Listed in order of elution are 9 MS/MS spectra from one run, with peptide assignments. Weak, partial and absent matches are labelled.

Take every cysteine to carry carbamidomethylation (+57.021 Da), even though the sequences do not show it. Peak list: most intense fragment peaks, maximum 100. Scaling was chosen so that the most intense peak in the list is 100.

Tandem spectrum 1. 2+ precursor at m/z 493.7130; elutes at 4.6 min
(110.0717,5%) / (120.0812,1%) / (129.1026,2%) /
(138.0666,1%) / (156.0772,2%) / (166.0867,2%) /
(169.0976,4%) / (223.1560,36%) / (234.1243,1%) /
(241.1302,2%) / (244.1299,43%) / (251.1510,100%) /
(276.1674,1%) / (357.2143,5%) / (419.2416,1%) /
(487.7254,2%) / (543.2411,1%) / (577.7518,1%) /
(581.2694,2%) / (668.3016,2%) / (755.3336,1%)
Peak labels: [(581.2694, "y5"), (668.3016, "y6"), (755.3336, "y7")]
Top hit: SGSSSGADRY, probability 90%

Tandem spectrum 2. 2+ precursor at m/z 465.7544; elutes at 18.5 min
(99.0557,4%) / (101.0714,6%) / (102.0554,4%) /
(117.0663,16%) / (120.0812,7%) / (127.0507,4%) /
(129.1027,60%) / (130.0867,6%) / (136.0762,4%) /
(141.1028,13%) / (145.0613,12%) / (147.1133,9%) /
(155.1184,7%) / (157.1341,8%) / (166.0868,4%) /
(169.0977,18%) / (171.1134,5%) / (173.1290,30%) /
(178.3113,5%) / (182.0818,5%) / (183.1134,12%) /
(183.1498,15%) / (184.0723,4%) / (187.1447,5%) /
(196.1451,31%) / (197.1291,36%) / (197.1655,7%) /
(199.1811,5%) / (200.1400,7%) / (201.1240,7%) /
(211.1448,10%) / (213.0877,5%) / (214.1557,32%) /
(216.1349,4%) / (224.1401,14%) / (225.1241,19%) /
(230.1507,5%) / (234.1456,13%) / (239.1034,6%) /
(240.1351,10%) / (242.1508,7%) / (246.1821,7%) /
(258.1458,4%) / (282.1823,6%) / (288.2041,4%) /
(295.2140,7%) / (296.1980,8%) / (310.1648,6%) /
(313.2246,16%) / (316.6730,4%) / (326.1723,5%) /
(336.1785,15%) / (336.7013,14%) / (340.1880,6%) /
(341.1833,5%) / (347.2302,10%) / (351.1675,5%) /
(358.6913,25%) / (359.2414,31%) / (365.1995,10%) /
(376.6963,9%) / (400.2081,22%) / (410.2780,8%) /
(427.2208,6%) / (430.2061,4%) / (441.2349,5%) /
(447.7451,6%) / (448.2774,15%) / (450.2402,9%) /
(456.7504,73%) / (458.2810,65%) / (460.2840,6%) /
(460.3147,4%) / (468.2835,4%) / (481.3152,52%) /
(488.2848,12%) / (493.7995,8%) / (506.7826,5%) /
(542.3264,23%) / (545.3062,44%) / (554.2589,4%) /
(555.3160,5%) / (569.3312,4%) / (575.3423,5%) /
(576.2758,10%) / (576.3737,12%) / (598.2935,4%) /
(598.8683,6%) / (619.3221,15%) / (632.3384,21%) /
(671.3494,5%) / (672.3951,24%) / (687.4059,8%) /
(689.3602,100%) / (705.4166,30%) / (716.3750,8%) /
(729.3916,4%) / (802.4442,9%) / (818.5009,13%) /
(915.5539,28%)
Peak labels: [(288.2041, "y2"), (359.2414, "y3"), (488.2848, "y4"), (545.3062, "y5"), (632.3384, "y6"), (316.6730, "y6(2+)"), (689.3602, "y7"), (802.4442, "y8"), (242.1508, "b2"), (400.2081, "b8(2+)"), (671.3494, "y7-H2O"), (336.1785, "y7-H2O(2+)"), (224.1401, "b2-H2O"), (225.1241, "b2-NH3"), (554.2589, "b6-H2O"), (101.0714, "a1"), (214.1557, "a2"), (456.7504, "parent-H2O(2+)"), (240.1351, "LGS-H2O internal"), (258.1458, "LGS internal"), (102.0554, "immonium E")]
Top hit: QLGSGEARL, probability 99%

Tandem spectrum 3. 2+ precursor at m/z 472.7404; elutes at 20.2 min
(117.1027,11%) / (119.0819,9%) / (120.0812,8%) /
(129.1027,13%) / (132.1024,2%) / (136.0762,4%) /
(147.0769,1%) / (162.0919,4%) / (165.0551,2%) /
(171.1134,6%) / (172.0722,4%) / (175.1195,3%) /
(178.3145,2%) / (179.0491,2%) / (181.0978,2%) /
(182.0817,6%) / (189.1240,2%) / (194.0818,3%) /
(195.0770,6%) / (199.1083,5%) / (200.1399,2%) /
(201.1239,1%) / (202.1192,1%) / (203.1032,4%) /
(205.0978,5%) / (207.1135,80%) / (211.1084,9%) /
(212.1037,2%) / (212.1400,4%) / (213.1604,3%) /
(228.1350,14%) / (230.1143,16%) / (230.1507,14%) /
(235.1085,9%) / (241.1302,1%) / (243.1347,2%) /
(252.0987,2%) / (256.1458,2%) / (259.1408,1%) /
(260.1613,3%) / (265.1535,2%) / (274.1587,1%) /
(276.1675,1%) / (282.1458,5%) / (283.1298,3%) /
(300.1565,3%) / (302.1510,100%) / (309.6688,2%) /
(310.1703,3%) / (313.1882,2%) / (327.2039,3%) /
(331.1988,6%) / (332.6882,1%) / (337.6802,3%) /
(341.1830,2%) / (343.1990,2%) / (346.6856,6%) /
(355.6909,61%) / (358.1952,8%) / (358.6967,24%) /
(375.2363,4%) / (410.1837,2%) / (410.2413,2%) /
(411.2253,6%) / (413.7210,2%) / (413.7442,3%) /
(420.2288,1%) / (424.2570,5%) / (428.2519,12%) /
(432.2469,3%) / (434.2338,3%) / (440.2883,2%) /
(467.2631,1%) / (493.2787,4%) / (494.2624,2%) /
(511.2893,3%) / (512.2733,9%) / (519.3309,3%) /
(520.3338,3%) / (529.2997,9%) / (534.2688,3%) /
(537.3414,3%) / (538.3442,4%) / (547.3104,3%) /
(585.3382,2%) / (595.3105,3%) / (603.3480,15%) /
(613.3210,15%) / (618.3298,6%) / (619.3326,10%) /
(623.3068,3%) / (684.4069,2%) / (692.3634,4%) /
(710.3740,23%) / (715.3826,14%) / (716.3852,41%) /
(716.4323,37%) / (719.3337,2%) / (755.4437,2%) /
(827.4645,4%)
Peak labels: [(182.0817, "y1"), (283.1298, "y2"), (411.2253, "y3"), (512.2733, "y4"), (613.3210, "y5"), (710.3740, "y6"), (355.6909, "y6(2+)"), (235.1085, "b2"), (494.2624, "y4-H2O"), (595.3105, "y5-H2O"), (692.3634, "y6-H2O"), (346.6856, "y6-H2O(2+)"), (207.1135, "a2"), (282.1458, "PTT-H2O internal"), (300.1565, "PTT internal"), (313.1882, "TTK-H2O internal"), (331.1988, "TTK internal"), (428.2519, "PTTK internal"), (432.2469, "TTKT internal"), (529.2997, "PTTKT internal"), (120.0812, "immonium F"), (136.0762, "immonium Y")]
Top hit: SFPTTKTY, probability 95%

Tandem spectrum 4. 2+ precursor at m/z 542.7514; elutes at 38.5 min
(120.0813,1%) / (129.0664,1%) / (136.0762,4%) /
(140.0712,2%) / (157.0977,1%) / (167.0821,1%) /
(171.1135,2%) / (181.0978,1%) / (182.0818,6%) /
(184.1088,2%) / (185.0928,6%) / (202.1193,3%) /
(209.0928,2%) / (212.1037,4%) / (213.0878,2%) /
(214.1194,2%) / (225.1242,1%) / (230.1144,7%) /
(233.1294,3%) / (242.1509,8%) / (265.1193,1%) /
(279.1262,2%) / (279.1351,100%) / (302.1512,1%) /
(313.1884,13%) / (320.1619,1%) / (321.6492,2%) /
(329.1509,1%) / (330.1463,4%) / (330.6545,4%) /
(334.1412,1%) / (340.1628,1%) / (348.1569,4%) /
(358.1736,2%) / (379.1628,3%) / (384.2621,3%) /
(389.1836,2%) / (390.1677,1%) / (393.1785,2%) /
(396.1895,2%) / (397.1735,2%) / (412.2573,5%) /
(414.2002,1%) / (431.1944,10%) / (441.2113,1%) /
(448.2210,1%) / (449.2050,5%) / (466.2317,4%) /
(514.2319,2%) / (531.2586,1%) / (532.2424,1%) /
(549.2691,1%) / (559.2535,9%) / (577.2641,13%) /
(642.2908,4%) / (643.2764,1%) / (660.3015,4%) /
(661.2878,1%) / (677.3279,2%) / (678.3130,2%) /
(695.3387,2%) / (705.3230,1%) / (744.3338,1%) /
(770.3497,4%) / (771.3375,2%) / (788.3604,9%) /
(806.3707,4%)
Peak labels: [(182.0818, "y1"), (279.1351, "y2"), (230.1144, "b2"), (414.2002, "b4"), (577.2641, "b5"), (678.3130, "b6"), (806.3707, "b7"), (389.1836, "y3-H2O"), (390.1677, "y3-NH3"), (212.1037, "b2-H2O"), (213.0878, "b2-NH3"), (396.1895, "b4-H2O"), (397.1735, "b4-NH3"), (559.2535, "b5-H2O"), (660.3015, "b6-H2O"), (661.2878, "b6-NH3"), (788.3604, "b7-H2O"), (202.1193, "a2"), (549.2691, "a5"), (157.0977, "PS-CO internal"), (167.0821, "PS-H2O internal"), (185.0928, "PS internal"), (265.1193, "YT internal"), (330.1463, "PSY-H2O internal"), (348.1569, "PSY internal"), (393.1785, "YTQ internal"), (449.2050, "TPSY internal"), (136.0762, "immonium Y")]
Top hit: QTPSYTQPY, probability 98%

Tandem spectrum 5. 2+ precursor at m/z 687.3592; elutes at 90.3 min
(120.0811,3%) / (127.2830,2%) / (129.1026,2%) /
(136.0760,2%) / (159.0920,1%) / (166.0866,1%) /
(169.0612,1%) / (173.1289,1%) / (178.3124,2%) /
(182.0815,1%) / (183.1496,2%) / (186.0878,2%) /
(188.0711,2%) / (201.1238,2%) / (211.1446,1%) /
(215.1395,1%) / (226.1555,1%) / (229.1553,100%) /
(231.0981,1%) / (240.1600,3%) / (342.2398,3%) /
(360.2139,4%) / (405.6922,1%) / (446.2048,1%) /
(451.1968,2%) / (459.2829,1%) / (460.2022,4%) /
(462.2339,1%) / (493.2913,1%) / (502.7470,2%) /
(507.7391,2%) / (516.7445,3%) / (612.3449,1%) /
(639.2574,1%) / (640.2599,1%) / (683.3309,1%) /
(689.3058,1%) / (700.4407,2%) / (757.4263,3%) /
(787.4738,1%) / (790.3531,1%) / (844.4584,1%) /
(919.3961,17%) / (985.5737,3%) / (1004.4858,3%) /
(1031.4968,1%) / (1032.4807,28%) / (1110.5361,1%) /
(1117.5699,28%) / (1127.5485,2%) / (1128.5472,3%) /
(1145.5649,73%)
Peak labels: [(229.1553, "y2"), (342.2398, "y3"), (689.3058, "b6"), (790.3531, "b7"), (919.3961, "b8"), (460.2022, "b8(2+)"), (1032.4807, "b9"), (516.7445, "b9(2+)"), (1145.5649, "b10"), (211.1446, "y2-H2O"), (451.1968, "b8-H2O(2+)"), (507.7391, "b9-H2O(2+)"), (1127.5485, "b10-H2O"), (1128.5472, "b10-NH3"), (1004.4858, "a9"), (1117.5699, "a10"), (231.0981, "TE internal")]
Top hit: GTRDVCTELLPL, probability 90%

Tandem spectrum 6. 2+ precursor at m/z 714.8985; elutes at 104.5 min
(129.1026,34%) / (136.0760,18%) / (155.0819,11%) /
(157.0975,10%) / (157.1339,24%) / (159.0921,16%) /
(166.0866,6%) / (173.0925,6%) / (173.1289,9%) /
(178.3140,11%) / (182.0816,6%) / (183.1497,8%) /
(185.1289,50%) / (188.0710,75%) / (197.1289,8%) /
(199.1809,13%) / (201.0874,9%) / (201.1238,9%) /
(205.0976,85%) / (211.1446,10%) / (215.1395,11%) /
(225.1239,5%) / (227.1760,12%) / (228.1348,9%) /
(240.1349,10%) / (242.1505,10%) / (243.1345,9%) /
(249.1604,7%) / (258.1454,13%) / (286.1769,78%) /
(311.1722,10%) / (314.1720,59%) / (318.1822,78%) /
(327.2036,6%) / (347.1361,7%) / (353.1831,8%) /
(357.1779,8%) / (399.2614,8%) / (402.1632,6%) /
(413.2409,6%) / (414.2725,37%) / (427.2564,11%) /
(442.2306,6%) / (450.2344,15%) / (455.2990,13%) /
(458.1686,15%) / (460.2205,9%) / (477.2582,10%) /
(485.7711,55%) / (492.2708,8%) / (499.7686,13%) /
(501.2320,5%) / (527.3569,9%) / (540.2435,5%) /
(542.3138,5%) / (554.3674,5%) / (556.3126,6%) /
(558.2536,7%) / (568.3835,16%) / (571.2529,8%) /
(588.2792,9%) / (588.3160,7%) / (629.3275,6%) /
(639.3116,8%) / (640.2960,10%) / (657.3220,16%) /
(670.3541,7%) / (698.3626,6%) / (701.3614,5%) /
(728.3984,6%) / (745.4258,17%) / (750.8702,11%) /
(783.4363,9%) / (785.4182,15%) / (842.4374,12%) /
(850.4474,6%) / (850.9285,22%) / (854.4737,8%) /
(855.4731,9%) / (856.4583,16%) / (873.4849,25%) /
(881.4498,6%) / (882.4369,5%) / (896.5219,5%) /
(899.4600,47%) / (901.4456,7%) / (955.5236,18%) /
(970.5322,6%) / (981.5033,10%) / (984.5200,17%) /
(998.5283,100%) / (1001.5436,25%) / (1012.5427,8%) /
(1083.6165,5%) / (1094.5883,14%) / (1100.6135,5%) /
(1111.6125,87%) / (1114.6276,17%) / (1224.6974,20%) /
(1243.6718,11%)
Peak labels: [(205.0976, "y1"), (318.1822, "y2"), (1100.6135, "y9"), (157.0975, "b2"), (258.1454, "b3"), (558.2536, "b6"), (657.3220, "b7"), (785.4182, "b8"), (899.4600, "b9"), (450.2344, "b9(2+)"), (998.5283, "b10"), (499.7686, "b10(2+)"), (1111.6125, "b11"), (556.3126, "b11(2+)"), (1224.6974, "b12"), (240.1349, "b3-H2O"), (311.1722, "b4-H2O"), (540.2435, "b6-H2O"), (639.3116, "b7-H2O"), (640.2960, "b7-NH3"), (881.4498, "b9-H2O"), (882.4369, "b9-NH3"), (981.5033, "b10-NH3"), (1094.5883, "b11-NH3"), (129.1026, "a2"), (629.3275, "a7"), (970.5322, "a10"), (1083.6165, "a11"), (327.2036, "NVI internal"), (402.1632, "TAND internal"), (455.2990, "KNVI internal"), (159.0921, "immonium W")]
Top hit: GVTANDVKNVIIW, probability 99%

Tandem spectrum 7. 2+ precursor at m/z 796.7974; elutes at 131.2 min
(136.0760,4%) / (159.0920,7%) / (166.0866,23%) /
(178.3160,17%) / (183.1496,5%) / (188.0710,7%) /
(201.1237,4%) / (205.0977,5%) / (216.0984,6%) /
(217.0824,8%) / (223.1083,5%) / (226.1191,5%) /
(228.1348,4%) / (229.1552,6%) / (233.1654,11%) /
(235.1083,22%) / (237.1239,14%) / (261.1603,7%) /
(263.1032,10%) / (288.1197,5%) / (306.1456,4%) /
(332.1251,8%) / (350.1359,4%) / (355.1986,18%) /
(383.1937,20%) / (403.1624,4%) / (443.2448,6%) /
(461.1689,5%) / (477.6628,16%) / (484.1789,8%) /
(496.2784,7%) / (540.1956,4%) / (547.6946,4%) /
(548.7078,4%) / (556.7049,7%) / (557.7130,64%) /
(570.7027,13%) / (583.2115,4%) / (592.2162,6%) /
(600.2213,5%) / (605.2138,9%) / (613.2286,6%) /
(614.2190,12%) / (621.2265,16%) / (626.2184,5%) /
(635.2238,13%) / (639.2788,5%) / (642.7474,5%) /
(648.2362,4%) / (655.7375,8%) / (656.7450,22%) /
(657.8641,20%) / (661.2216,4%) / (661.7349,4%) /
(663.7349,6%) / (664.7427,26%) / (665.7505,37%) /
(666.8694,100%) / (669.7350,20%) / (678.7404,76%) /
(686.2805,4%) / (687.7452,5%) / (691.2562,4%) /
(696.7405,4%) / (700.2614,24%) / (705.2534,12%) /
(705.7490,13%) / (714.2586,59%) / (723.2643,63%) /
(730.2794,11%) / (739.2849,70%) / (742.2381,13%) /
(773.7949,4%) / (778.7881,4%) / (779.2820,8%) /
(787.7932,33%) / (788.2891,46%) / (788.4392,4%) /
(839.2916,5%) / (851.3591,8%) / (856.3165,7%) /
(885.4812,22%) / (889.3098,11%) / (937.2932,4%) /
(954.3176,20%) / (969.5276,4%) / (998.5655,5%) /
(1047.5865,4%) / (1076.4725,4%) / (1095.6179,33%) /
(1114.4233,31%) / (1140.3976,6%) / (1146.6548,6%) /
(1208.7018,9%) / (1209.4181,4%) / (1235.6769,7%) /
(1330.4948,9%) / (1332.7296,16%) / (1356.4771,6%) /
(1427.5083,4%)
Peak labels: no ion series assigned
Top hit: no confident match

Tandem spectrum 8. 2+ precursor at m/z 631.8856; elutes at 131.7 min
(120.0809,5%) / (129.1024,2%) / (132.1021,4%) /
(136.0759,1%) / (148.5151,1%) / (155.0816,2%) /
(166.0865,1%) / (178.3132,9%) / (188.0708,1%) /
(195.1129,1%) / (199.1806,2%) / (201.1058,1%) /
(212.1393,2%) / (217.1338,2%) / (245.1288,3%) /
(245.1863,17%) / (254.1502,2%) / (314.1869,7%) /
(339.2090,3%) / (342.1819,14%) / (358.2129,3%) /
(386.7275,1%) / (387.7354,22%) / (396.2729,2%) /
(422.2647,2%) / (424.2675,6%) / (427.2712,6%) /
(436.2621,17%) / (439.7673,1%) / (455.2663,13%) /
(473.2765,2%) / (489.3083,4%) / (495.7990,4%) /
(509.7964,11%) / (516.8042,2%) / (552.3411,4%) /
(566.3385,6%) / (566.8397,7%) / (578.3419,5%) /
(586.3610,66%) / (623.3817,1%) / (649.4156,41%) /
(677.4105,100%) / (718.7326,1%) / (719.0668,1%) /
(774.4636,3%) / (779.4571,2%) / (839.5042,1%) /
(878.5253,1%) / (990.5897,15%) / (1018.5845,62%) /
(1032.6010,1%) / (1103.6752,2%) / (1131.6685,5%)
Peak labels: [(132.1021, "y1"), (245.1863, "y2"), (489.3083, "y4"), (586.3610, "y5"), (839.5042, "y8"), (424.2675, "b4"), (578.3419, "b6"), (677.4105, "b7"), (339.2090, "b7(2+)"), (774.4636, "b8"), (387.7354, "b8(2+)"), (436.2621, "b9(2+)"), (1018.5845, "b10"), (509.7964, "b10(2+)"), (1131.6685, "b11"), (566.3385, "b11(2+)"), (396.2729, "a4"), (649.4156, "a7"), (990.5897, "a10"), (1103.6752, "a11"), (155.0816, "PG internal"), (195.1129, "PP internal"), (217.1338, "PF-CO internal"), (245.1288, "PF internal"), (254.1502, "PGV internal"), (342.1819, "PPF internal"), (358.2129, "PFL internal"), (455.2663, "PPFL internal"), (120.0809, "immonium F"), (566.8397, "b11(2+) isotope")]
Top hit: RPGLPGVPPFLL, probability 98%

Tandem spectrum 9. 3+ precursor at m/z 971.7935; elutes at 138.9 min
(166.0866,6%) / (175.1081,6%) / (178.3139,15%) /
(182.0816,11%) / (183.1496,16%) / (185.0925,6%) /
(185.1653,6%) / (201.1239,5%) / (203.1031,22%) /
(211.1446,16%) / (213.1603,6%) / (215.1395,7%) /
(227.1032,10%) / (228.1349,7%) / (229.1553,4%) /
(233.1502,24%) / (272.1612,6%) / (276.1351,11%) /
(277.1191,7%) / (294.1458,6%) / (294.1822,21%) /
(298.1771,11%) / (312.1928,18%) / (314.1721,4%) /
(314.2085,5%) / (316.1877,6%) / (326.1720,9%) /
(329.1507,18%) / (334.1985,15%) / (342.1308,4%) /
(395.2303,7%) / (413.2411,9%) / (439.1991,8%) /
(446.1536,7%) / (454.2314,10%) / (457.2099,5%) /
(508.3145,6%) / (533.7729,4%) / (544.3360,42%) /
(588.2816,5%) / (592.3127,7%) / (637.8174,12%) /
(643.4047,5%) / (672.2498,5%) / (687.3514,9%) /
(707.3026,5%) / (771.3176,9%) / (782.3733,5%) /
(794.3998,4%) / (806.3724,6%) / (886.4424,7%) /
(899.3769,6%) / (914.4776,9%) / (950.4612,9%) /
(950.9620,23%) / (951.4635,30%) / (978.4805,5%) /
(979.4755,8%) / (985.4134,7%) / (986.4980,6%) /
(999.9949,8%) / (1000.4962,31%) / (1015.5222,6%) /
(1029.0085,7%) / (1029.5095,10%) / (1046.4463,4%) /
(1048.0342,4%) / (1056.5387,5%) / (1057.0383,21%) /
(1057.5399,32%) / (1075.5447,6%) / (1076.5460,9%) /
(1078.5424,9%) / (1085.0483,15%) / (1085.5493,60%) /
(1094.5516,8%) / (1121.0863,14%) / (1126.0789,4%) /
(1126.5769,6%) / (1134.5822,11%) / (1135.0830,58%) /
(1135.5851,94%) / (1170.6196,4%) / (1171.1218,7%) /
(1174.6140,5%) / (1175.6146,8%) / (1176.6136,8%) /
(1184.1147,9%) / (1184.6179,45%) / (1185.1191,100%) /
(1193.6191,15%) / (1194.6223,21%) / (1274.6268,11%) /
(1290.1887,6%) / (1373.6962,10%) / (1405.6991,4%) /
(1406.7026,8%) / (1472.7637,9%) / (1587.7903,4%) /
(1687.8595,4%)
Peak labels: no ion series assigned
Top hit: no peptide assigned
Some peaks fit a peptide that may have been co-isolated: LVTVQDTEAHVPDVHEEVLGVVPITTL (3+), giving b2 213.1603, y2 233.1502, b3 314.2085, y3 334.1985, y5 544.3360, y6 643.4047, b10 1094.5516, b11 1193.6191, b13 1405.6991

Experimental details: This one is from Homo sapiens. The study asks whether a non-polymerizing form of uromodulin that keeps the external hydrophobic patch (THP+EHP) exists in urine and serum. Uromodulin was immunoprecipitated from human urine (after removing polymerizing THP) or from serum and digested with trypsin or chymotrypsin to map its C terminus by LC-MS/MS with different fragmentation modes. Digestion enzyme: chymotrypsin. Fragmentation by HCD.